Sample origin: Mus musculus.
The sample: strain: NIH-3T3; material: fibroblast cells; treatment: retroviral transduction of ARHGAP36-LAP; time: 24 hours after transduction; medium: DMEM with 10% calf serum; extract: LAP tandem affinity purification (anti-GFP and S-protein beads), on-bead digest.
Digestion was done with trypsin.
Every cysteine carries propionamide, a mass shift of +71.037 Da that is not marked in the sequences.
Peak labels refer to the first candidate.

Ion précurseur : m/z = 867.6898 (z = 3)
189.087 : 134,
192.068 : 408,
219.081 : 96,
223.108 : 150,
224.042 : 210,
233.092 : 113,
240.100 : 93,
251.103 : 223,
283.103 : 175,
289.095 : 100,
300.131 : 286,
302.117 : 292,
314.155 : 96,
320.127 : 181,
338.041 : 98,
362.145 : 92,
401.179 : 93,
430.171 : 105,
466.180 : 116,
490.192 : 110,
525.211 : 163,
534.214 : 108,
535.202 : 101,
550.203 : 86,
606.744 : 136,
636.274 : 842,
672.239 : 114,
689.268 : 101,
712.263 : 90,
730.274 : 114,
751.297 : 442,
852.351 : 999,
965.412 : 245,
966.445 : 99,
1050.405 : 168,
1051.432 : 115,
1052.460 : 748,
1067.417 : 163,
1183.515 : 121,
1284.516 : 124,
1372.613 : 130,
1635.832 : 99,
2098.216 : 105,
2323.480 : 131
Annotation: 852.351: y_7; 636.274: y_5; 1052.460: y_9; 751.297: y_6; 302.117: STM-H2O internal; 300.131: b_3; 251.103: SY internal; 320.127: STM internal; 283.103: b_3-NH3; 1050.405: b_9-NH3; 1067.417: b_9; 223.108: y_4-NH3^2+; 189.087: ST internal; 1183.515: y_10; 672.239: b_6-NH3; 233.092: SY-H2O internal; 689.268: b_6; 289.095: NC internal; 219.081: MS internal; 401.179: b_4
Candidates:
  NGQTNCYQSYSTMSITDCRETG: fairly confident
PTMs: only the fixed ones
Calculated monoisotopic mass: 2600.0578 Da
Intensity explained: 64%
Protein's organism: Bos taurus
Measured neutral mass: 2600.048 Da